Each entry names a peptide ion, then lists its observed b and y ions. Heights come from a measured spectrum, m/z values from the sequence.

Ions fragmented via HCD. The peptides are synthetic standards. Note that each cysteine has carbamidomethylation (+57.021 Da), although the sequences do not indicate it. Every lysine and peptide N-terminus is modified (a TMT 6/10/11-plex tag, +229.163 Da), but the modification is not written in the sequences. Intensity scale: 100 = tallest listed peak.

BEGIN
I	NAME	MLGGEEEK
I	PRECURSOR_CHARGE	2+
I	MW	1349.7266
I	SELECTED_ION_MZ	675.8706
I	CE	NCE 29
1) (361.211,100) b1
2) (376.276,58) y1
3) (474.295,63) b2
4) (505.318,43) y2
5) (531.316,15) b3
6) (634.361,33) y3
7) (717.380,30) b5
8) (820.425,18) y5
9) (846.423,40) b6
10) (877.446,87) y6
11) (975.465,35) b7
12) (990.531,82) y7
END

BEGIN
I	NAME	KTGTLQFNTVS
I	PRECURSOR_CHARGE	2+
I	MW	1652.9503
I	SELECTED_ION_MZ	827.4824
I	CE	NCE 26
1) (205.118,1) y2
2) (420.209,1) y4
3) (480.318,3) b5++
4) (544.347,19) b6++
5) (587.428,4) b1
6) (617.882,21) b7++
7) (674.903,45) b8++
8) (688.476,1) b2
9) (725.427,100) b9++
10) (774.961,72) b10++
11) (846.545,2) b4
12) (959.629,4) b5
13) (1087.688,6) b6
14) (1234.756,3) b7
15) (1348.799,2) b8
END

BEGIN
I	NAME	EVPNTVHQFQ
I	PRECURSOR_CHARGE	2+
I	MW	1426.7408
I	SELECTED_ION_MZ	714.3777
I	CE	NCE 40
1) (147.076,24) y1
2) (294.145,7) y2
3) (359.213,68) b1
4) (422.203,1) y3
5) (458.281,100) b2
6) (503.780,10) b7++
7) (555.334,3) b3
8) (559.262,5) y4
9) (567.809,4) b8++
10) (669.377,24) b4
11) (770.425,47) b5
12) (869.493,33) b6
13) (1006.552,2) b7
END

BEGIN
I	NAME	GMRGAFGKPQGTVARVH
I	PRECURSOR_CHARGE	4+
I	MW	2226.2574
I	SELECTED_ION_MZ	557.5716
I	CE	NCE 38
1) (156.077,100) y1
2) (255.145,11) y2
3) (287.192,6) b1
4) (287.670,12) b3++
5) (291.180,1) y5++
6) (316.181,2) b4++
7) (322.182,1) y9+++
8) (351.700,2) b5++
9) (418.232,8) b2
10) (421.918,8) b8+++
11) (425.234,3) b6++
12) (453.745,4) b7++
13) (482.283,9) y4
14) (482.770,5) y9++
15) (496.955,4) b10+++
16) (515.962,8) b11+++
17) (549.645,16) b12+++
18) (574.333,2) b3
19) (581.352,7) y5
20) (582.668,12) b13+++
21) (606.347,12) b14+++
22) (631.355,4) b4
23) (632.373,4) b8++
24) (658.380,5) b15+++
25) (661.399,3) y10++
26) (682.399,5) y6
27) (689.909,5) y11++
28) (739.421,19) y7
29) (763.444,3) y12++
30) (773.440,2) b11++
31) (823.964,4) b12++
32) (827.473,14) y14++
33) (867.480,7) y8
34) (906.482,11) b7
35) (909.016,3) b14++
36) (964.532,19) y9
END

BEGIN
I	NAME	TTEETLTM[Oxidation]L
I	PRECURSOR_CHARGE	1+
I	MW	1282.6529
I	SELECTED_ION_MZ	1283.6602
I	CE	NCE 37
1) (331.218,41) b1
2) (432.266,30) b2
3) (561.308,56) b3
4) (690.351,99) b4
5) (791.398,100) b5
6) (904.482,42) b6
7) (1005.530,22) b7
END

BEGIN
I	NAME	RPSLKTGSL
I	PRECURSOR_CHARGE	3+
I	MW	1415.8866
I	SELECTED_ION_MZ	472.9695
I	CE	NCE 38
1) (132.102,89) y1
2) (193.639,71) b1++
3) (219.134,100) y2
4) (276.155,14) y3
5) (285.682,23) b3++
6) (342.224,10) b4++
7) (377.203,14) y4
8) (386.271,63) b1
9) (516.319,30) y8++
10) (520.853,32) b5++
11) (570.356,8) b3
12) (571.377,11) b6++
13) (599.887,22) b7++
14) (643.403,16) b8++
15) (683.440,30) b4
16) (734.461,42) y5
17) (847.545,11) y6
18) (1031.630,27) y8
END

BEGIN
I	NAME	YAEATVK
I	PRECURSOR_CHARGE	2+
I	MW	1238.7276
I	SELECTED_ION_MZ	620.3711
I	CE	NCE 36
1) (376.276,100) y1
2) (393.234,68) b1
3) (464.271,32) b2
4) (475.344,20) y2
5) (576.392,19) y3
6) (593.313,66) b3
7) (647.429,46) y4
8) (664.350,30) b4
9) (765.398,51) b5
10) (776.472,36) y5
11) (847.509,74) y6
12) (864.466,17) b6
END

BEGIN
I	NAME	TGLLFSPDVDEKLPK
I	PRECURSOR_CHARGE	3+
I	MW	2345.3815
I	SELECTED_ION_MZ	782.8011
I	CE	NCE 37
1) (331.218,15) b1
2) (376.276,12) y1
3) (388.239,16) b2
4) (472.339,25) y4++
5) (473.328,100) y2
6) (501.323,39) b3
7) (536.860,71) y5++
8) (586.413,20) y3
9) (594.374,8) y6++
10) (614.407,36) b4
11) (643.908,40) y7++
12) (701.421,3) y8++
13) (749.948,19) y9++
14) (761.476,22) b5
15) (793.464,12) y10++
16) (848.508,18) b6
17) (866.998,15) y11++
18) (880.995,14) b12++
19) (923.540,12) y12++
20) (937.537,10) b13++
21) (943.670,2) y4
22) (980.082,1) y13++
23) (1008.593,4) y14++
24) (1060.588,12) b8
25) (1072.713,3) y5
26) (1159.656,2) b9
27) (1187.740,3) y6
28) (1274.683,9) b10
29) (1286.808,1) y7
30) (1403.726,3) b11
31) (1498.888,4) y9
32) (1585.920,2) y10
33) (1732.989,1) y11
END

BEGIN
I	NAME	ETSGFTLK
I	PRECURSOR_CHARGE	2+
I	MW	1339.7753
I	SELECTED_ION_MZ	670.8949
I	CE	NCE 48
1) (359.213,100) b1
2) (376.276,72) y1
3) (460.260,34) b2
4) (489.360,26) y2
5) (547.292,29) b3
6) (590.407,16) y3
7) (604.314,54) b4
8) (737.476,5) y4
9) (751.382,31) b5
10) (794.497,6) y5
11) (852.430,13) b6
12) (881.529,4) y6
13) (965.514,2) b7
14) (982.577,2) y7
END

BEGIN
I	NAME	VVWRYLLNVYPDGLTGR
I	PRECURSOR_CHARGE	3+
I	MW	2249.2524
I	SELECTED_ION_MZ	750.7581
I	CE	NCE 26
1) (175.119,8) y1
2) (329.239,8) b1
3) (358.190,15) y7++
4) (385.747,8) b4++
5) (503.294,100) y5
6) (637.385,23) b8++
7) (686.919,38) b9++
8) (715.373,54) y7
9) (768.450,62) b10++
10) (874.490,100) b12++
11) (878.437,23) y8
12) (903.001,15) b13++
13) (959.543,8) b14++
14) (961.518,15) y16++
15) (1091.548,8) y10
END

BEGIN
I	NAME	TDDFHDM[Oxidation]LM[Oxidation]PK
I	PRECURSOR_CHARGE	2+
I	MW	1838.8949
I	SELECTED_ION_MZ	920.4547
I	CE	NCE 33
1) (331.218,8) b1
2) (376.276,10) y1
3) (446.245,34) b2
4) (473.328,100) y2
5) (554.234,3) b7++
6) (561.272,75) b3
7) (620.364,12) y3
8) (684.294,3) b9++
9) (708.340,16) b4
10) (733.448,5) y4
11) (755.349,2) y10++
12) (845.399,17) b5
13) (880.483,9) y5
14) (960.426,51) b6
15) (995.510,3) y6
16) (1107.461,6) b7
17) (1132.569,3) y7
18) (1220.546,9) b8
19) (1279.638,4) y8
20) (1367.581,6) b9
END

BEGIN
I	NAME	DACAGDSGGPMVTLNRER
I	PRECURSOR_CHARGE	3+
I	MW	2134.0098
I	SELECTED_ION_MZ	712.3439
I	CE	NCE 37
1) (175.119,29) y1
2) (304.162,4) y2
3) (345.197,18) b1
4) (394.722,4) y6++
5) (416.234,9) b2
6) (444.257,2) y7++
7) (558.303,14) y9++
8) (574.306,4) y4
9) (576.265,16) b3
10) (586.814,8) y10++
11) (615.325,5) y11++
12) (647.302,12) b4
13) (658.841,100) y12++
14) (687.390,3) y5
15) (704.323,9) b5
16) (744.865,5) y14++
17) (780.383,6) y15++
18) (788.437,8) y6
19) (819.350,45) b6
20) (860.399,7) y16++
21) (895.917,25) y17++
22) (906.382,7) b7
23) (963.404,8) b8
24) (980.956,11) b17++
25) (1020.425,30) b9
26) (1248.519,2) b11
END

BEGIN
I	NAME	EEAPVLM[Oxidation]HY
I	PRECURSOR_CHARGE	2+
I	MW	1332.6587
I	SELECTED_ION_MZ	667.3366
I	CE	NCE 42
1) (319.140,32) y2
2) (359.213,17) b1
3) (466.175,2) y3
4) (488.255,51) b2
5) (559.292,100) b3
6) (656.345,33) b4
7) (755.414,77) b5
8) (868.498,26) b6
9) (1015.533,1) b7
END